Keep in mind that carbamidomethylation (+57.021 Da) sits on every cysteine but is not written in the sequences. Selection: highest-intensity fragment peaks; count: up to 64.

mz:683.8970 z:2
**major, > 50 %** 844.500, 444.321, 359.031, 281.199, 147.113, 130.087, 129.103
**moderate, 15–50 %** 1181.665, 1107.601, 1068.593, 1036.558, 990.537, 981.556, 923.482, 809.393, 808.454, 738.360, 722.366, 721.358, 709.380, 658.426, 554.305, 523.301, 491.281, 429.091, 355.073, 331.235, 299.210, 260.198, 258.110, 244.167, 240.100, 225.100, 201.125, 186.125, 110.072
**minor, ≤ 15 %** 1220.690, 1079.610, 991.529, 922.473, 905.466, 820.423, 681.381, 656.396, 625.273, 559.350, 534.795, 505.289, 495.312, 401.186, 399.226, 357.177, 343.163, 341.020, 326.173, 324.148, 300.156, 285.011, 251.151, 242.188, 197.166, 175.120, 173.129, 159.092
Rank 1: GKLSHWVDIALK
Match probability: 0.99
Molecular formula: C64H103N17O16
Theoretical neutral mass: 1365.7769 Da
Mass error: +1.9 ppm
Share of listed intensity explained: 71%
From protein: tRNA:m(4)X modification enzyme TRM13 homolog (TRMT13, Q9NUP7)
Protein positions: 194-205
Measured neutral mass: 1365.779 Da
Order taken from the database: G1-K2
Fragment annotation:
- 129.103: y1-H2O
- 444.321: y4
- 147.113: y1
- 844.500: y7
- 281.199: b3-H2O
- 130.087: y1-NH3
- 260.198: y2
- 923.482: b8
- 1107.601: b10
- 331.235: y3
- 1068.593: y9
- 658.426: y6
- 110.072: imm. H
- 186.125: b2
- 981.556: y8
- 225.100: internal SH
- 554.305: b10^2
- 299.210: b3
- 491.281: y8^2
- 523.301: b5
- 1036.558: b9
- 201.125: internal LS
- 808.454: b7
- 709.380: b6
- 1181.665: y10
- 559.350: y5
- 1220.690: b11
- 173.129: internal LS-CO
- 159.092: imm. W
- 905.466: b8-H2O
- 505.289: b5-H2O
- 324.148: internal HW
- 300.156: internal DIA
- 401.186: internal WVD
- 242.188: y2-H2O
- 534.795: y9^2
- 399.226: internal VDIA
- 1079.610: a10

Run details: The sample originates from Homo sapiens. The digestion used trypsin. Tandem mass spectra were obtained by HCD.